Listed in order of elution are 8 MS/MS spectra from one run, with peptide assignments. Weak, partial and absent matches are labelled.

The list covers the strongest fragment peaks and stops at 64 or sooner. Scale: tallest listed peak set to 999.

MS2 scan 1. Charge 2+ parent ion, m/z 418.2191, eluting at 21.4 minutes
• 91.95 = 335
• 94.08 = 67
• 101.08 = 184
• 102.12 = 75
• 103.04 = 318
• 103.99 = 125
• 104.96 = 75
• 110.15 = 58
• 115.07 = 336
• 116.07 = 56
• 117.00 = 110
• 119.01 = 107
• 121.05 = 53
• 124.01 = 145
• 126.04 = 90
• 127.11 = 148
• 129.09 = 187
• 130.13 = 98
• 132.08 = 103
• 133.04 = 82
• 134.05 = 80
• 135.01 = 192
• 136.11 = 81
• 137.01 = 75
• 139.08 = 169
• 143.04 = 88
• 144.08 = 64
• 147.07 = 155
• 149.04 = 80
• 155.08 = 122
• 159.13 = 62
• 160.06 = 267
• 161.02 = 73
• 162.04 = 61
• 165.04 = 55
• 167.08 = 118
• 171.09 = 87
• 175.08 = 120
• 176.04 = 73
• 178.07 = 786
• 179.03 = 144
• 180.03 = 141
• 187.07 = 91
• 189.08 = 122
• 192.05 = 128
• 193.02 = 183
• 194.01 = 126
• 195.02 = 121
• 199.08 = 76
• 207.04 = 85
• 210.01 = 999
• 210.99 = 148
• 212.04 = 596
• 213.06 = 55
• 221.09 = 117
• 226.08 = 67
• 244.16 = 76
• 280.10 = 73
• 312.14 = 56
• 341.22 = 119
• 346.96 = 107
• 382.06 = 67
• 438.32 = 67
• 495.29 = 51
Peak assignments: y1 = 147.07; y2 = 244.16; y4 = 438.32; b1 = 115.07; b2 = 212.04; y1-H2O = 129.09; y2-H2O = 226.08; y3 or b3 = 341.22
Candidate peptides: {"[Carbamidomethyl]-GPEGPPPK": 0.30, "GPE[Carbamidomethyl]GPPPK": 0.05}
Localization is not certain.
Neutral mass: 834.424 Da

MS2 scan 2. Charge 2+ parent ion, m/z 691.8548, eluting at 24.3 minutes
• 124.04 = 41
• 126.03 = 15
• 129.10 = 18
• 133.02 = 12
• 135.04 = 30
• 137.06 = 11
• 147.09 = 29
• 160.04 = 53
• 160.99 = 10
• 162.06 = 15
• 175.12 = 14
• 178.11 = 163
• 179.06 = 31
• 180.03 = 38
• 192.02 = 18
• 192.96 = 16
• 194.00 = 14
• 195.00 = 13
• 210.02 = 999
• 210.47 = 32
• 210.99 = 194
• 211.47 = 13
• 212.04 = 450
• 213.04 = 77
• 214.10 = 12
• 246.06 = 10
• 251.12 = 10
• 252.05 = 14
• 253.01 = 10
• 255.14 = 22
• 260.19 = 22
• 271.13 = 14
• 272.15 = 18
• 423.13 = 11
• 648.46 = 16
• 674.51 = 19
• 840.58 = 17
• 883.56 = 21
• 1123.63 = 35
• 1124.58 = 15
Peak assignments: y1 = 147.09; y2 = 260.19; b10 = 1123.63; a8 = 883.56; b10 isotope = 1124.58
Candidate peptides: {"[Carbamidomethyl]-RPQGETNAPDLK": 0.35}
Neutral mass: 1381.695 Da

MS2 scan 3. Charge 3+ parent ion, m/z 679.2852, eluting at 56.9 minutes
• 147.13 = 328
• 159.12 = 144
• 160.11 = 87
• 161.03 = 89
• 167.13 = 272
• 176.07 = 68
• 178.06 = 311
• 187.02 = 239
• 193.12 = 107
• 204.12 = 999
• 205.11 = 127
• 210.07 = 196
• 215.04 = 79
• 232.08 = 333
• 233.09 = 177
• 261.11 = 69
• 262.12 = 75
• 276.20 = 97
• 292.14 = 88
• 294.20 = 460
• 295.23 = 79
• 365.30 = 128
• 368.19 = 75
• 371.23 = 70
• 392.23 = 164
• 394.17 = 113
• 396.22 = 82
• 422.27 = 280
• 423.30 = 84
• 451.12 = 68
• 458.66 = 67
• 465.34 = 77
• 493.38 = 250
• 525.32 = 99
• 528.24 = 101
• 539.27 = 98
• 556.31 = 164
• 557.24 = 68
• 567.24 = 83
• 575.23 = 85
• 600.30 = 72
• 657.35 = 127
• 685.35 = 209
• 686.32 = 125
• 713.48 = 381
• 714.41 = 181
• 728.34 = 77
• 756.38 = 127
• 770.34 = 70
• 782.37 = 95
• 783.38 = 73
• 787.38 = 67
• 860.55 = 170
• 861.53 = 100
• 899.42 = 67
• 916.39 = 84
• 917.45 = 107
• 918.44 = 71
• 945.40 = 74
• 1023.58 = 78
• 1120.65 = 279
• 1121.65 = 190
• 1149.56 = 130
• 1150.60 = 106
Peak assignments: y1 = 147.13; y2 = 294.20; y3 = 365.30; y4 = 422.27; y5 = 493.38; y7 = 713.48; y8 = 860.55; y9 = 1023.58; y10 = 1120.65; b2 = 232.08; b3 = 392.23; b6 = 787.38; b6 2+ = 394.17; b7 = 916.39; b7 2+ = 458.66; b16 2+ = 945.40; y2-H2O = 276.20; b5-H2O = 575.23; b7-NH3 = 899.42; a2 = 204.12; y4 isotope = 423.30; y7 isotope = 714.41; y8 isotope = 861.53; y10 isotope = 1121.65
Candidate peptides: {"C[Carbamidomethyl]AC[Carbamidomethyl]SNH[Carbamidomethyl]EPYFGYAGAFK": 0.75}
Neutral mass: 2034.834 Da

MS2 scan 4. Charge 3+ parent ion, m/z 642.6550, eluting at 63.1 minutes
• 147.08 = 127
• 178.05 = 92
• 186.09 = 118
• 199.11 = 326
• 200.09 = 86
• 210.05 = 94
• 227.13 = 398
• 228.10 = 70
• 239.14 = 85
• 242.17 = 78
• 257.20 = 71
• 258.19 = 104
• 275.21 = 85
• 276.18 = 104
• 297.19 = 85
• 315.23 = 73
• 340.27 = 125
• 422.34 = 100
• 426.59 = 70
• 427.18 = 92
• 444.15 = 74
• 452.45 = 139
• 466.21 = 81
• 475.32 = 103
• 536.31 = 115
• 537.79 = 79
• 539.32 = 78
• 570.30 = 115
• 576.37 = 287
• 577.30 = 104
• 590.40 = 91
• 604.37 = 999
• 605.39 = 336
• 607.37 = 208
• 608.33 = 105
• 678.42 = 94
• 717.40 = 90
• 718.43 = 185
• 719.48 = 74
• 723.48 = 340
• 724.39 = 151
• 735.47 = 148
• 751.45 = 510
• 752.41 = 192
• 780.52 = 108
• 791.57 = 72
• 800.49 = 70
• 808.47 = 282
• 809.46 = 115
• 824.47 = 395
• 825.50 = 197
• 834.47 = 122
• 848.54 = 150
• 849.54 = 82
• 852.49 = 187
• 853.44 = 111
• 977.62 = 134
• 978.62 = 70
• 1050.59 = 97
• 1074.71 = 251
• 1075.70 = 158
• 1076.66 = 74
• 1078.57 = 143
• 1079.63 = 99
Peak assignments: y1 = 147.08; y2 = 275.21; y3 = 422.34; y4 = 536.31; y5 = 607.37; y6 = 735.47; y7 = 848.54; y8 = 977.62; y9 = 1074.71; y9 2+ = 537.79; b5 = 604.37; b6 = 751.45; b7 = 852.49; b9 = 1078.57; y2-H2O = 257.20; y2-NH3 = 258.19; y5-NH3 = 590.40; y6-NH3 = 718.43; b7-H2O = 834.47; a5 = 576.37; a6 = 723.48; a7 = 824.47; b4 or b8 2+ = 475.32; y12-H2O 2+ or y6-H2O = 717.40; b5 isotope = 605.39; y5 isotope = 608.33; y6-NH3 isotope = 719.48; b6 isotope = 752.41; y7 isotope = 849.54; b7 isotope = 853.44; y8 isotope = 978.62; y9 isotope = 1075.70; b9 isotope = 1079.63
Candidate peptides: {"[Carbamidomethyl]-RFGGEFTPELQANFQK": 0.60, "RFGGE[Carbamidomethyl]FTPELQANFQK": 0.10}
Localization is not certain.
Neutral mass: 1924.943 Da

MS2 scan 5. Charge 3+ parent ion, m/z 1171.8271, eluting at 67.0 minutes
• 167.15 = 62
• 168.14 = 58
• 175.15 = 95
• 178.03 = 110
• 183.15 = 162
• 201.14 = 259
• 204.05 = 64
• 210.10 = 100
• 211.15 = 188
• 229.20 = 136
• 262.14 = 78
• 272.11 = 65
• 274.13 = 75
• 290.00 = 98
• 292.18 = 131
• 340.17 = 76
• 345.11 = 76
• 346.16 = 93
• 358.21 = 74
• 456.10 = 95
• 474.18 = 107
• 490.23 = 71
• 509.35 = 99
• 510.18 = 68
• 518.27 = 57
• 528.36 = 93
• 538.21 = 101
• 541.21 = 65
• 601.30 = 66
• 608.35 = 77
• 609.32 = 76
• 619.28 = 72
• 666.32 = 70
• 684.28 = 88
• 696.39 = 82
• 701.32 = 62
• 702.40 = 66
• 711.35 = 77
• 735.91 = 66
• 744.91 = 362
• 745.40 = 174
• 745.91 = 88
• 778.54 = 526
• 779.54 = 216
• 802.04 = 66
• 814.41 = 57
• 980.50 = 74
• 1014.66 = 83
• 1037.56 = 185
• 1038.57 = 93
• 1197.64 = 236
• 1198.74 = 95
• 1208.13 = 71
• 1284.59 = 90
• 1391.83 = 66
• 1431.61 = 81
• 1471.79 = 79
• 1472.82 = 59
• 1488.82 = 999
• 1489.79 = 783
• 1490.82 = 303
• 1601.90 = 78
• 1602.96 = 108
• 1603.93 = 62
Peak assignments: y1 = 175.15; y3 = 346.16; y4 = 509.35; y5 = 608.35; y7 = 778.54; y9 = 980.50; y10 = 1037.56; y11 = 1197.64; y12 = 1391.83; y12 2+ = 696.39; y13 = 1488.82; y13 2+ = 744.91; y14 = 1601.90; y20 2+ = 1208.13; b2 = 229.20; b3 = 358.21; b4 = 518.27; b5 = 619.28; y13-NH3 = 1471.79; b2-H2O = 211.15; b3-H2O = 340.17; b5-H2O = 601.30; b6-H2O = 702.40; a2 = 201.14; y7 isotope = 779.54; y10 isotope = 1038.57; y11 isotope = 1198.74; y13-NH3 isotope = 1472.82; y13 isotope = 1489.79
Candidate peptides: {"EVEC[Carbamidomethyl]TTYSEIC[Carbamidomethyl]TM[Oxidation]EYIPH[Carbamidomethyl]C[Carbamidomethyl]GSDGIVYGNR": 0.80, "EVEC[Carbamidomethyl]TTYSEIC[Carbamidomethyl]TM[Oxidation]EYLPH[Carbamidomethyl]C[Carbamidomethyl]GSDGIVYGNR": 0.10}
The sequence fits with Ile and with Leu.
Neutral mass: 3512.459 Da

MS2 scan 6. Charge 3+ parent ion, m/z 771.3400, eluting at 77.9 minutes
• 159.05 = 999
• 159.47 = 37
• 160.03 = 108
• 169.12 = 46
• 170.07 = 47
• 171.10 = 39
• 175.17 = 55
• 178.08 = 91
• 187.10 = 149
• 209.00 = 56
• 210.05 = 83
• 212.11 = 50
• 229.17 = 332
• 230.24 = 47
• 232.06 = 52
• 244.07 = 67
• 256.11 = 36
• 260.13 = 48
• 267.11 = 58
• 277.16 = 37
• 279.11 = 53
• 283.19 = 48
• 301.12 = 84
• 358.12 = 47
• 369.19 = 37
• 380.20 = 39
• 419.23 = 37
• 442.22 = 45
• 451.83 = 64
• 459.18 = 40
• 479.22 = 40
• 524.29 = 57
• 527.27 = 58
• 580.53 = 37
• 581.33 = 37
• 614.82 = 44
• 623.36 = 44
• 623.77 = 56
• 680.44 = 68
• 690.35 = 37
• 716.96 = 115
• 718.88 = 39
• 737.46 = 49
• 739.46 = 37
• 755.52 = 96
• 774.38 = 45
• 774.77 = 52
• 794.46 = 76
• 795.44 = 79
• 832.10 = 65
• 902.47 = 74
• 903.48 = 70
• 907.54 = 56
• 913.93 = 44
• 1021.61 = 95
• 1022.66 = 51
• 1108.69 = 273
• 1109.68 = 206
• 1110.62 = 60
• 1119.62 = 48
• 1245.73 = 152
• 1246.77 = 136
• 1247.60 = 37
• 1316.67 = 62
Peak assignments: y1 = 175.17; y3 = 524.29; y4 = 623.36; y5 = 680.44; y6 = 794.46; y7 = 907.54; y12 2+ = 739.46; y14 2+ = 832.10; b3 = 301.12; b3-H2O = 283.19; imm(W) = 159.05
Candidate peptides: {"GGWWYNAC[Carbamidomethyl]AHSN[Deamidated]LNGVWYR": 0.55, "GGWWYNAC[Carbamidomethyl]AHSNLN[Deamidated]GVWYR": 0.25, "GGWWYN[Deamidated]AC[Carbamidomethyl]AHSNLNGVWYR": 0.15}
Localization is not certain.
Neutral mass: 2310.998 Da

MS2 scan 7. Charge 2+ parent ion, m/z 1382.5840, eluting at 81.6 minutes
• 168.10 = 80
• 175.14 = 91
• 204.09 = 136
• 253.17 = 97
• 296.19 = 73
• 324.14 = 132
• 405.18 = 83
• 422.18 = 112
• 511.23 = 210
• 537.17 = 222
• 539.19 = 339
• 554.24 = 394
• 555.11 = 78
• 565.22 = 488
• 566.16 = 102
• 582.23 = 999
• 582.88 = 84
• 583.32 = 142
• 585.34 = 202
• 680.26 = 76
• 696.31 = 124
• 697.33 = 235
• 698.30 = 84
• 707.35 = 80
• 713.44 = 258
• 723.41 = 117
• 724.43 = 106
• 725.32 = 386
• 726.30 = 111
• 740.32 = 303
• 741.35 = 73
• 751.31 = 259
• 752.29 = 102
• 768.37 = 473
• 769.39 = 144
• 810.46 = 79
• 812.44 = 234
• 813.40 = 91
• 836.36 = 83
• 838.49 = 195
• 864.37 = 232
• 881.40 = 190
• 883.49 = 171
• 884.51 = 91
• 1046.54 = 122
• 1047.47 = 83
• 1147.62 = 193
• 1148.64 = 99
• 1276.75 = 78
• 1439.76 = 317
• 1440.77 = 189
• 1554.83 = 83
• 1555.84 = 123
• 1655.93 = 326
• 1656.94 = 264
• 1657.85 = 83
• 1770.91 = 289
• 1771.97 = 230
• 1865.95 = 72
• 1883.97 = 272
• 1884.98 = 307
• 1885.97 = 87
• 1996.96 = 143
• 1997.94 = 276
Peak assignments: y1 = 175.14; y3 = 422.18; y4 = 585.34; y5 = 713.44; y6 = 812.44; y7 = 883.49; y8 = 1046.54; y9 = 1147.62; y10 = 1276.75; y11 = 1439.76; y12 = 1554.83; y13 = 1655.93; y14 = 1770.91; y15 = 1883.97; y16 = 1996.96; b5 = 582.23; b6 = 768.37; b7 = 881.40; y3-NH3 = 405.18; y5-NH3 = 696.31; y15-H2O = 1865.95; b5-NH3 = 565.22; b6-NH3 = 751.31; b7-NH3 = 864.37; a5 = 554.24; a6 = 740.32; b5-NH3 isotope = 566.16; b6-NH3 isotope = 752.29; b6 isotope = 769.39; y6 isotope = 813.40; y7 isotope = 884.51; y8 isotope = 1047.47; y9 isotope = 1148.64; y11 isotope = 1440.77; y13 isotope = 1656.94; y14 isotope = 1771.97; y15 isotope = 1884.98
Candidate peptides: {"[Carbamyl]-GNDDHWIIDTDYETYAVQYSC[Carbamidomethyl]R": 0.85}
Mass error: +1.0 ppm
Bonds covered: 16 of 21
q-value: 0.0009
Neutral mass: 2763.153 Da

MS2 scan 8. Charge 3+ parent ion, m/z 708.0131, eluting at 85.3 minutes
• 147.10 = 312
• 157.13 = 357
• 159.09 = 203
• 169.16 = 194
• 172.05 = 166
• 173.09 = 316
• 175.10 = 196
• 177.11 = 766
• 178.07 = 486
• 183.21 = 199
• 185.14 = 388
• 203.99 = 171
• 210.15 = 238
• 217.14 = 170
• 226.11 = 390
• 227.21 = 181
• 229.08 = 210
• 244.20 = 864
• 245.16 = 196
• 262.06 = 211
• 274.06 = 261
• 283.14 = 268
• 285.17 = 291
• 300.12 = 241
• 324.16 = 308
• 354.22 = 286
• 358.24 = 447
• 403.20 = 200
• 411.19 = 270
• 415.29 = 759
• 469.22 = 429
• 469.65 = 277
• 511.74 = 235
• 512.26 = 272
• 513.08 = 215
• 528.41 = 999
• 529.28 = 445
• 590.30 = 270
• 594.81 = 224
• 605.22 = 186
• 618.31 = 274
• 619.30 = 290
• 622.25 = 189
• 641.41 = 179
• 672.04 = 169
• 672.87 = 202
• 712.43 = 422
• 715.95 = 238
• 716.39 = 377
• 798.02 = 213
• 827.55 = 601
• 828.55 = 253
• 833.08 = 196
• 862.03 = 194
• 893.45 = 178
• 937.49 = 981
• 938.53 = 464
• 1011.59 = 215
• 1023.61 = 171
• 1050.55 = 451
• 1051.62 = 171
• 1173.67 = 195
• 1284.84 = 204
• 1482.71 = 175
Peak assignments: y1 = 147.10; y2 = 244.20; y3 = 358.24; y4 = 415.29; y5 = 528.41; y6 = 641.41; y7 = 712.43; y8 = 827.55; b4 = 618.31; b7 = 937.49; b7 2+ = 469.22; b8 = 1050.55; b14 2+ = 798.02; y2-H2O = 226.11; a4 = 590.30; y5 isotope = 529.28; y8 isotope = 828.55; b7 isotope = 938.53; b8 isotope = 1051.62
Candidate peptides: {"FFEH[Carbamidomethyl]FGDLSSADAILGNPK": 0.35, "[Carbamidomethyl]-FFEHFGDLSSADAILGNPK": 0.20, "FFE[Carbamidomethyl]HFGDLSSADAILGNPK": 0.15}
Localization is not certain.
Neutral mass: 2121.017 Da

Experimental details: The proteins were cleaved with trypsin. Method used for fragmentation: HCD. Expect fragment mass errors of up to 0.5 m/z.